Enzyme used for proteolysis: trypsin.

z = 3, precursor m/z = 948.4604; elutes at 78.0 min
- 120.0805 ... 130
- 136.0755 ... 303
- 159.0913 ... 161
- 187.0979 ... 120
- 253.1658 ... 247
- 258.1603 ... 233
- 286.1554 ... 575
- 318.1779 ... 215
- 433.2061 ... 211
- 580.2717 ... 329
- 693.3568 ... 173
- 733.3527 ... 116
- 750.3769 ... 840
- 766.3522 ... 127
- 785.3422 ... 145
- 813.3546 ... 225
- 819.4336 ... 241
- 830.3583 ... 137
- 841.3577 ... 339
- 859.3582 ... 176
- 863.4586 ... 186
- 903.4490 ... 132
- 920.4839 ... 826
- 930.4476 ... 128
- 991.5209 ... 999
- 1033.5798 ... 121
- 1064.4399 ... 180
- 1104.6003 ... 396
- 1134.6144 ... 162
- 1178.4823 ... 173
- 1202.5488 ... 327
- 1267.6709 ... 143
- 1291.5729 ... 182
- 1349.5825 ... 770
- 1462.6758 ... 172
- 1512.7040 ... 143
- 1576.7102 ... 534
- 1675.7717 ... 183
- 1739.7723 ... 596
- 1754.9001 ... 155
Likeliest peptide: VWLSFTHDTDM[Oxidation]INYLAGIGLFDNGK, 99%
PTMs: oxidation on M11; Calculated mass: 2842.3636 Da; Mass error: -1.5 ppm; Share of listed intensity explained: 75%; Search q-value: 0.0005; Measured neutral mass: 2842.359 Da
Interpreted peaks:
- 120.0805 ... 130 "imm. F"
- 136.0755 ... 303 "imm. Y"
- 159.0913 ... 161 "imm. W"
- 187.0979 ... 120 "?"
- 253.1658 ... 247 "?"
- 258.1603 ... 233 "a2"
- 286.1554 ... 575 "b2"
- 318.1779 ... 215 "y3"
- 433.2061 ... 211 "y4"
- 580.2717 ... 329 "y5"
- 693.3568 ... 173 "y6"
- 733.3527 ... 116 "y7-NH3"
- 750.3769 ... 840 "y7"
- 766.3522 ... 127 "?"
- 785.3422 ... 145 "?"
- 813.3546 ... 225 "?"
- 819.4336 ... 241 "?"
- 830.3583 ... 137 "?"
- 841.3577 ... 339 "?"
- 859.3582 ... 176 "?"
- 863.4586 ... 186 "y8"
- 903.4490 ... 132 "y9-NH3"
- 920.4839 ... 826 "y9"
- 930.4476 ... 128 "?"
- 991.5209 ... 999 "y10"
- 1033.5798 ... 121 "?"
- 1064.4399 ... 180 "?"
- 1104.6003 ... 396 "y11"
- 1134.6144 ... 162 "?"
- 1178.4823 ... 173 "?"
- 1202.5488 ... 327 "b10"
- 1267.6709 ... 143 "y12"
- 1291.5729 ... 182 "?"
- 1349.5825 ... 770 "b11"
- 1462.6758 ... 172 "b12"
- 1512.7040 ... 143 "b13-CH4SO"
- 1576.7102 ... 534 "b13"
- 1675.7717 ... 183 "b14-CH4SO"
- 1739.7723 ... 596 "b14"
- 1754.9001 ... 155 "?"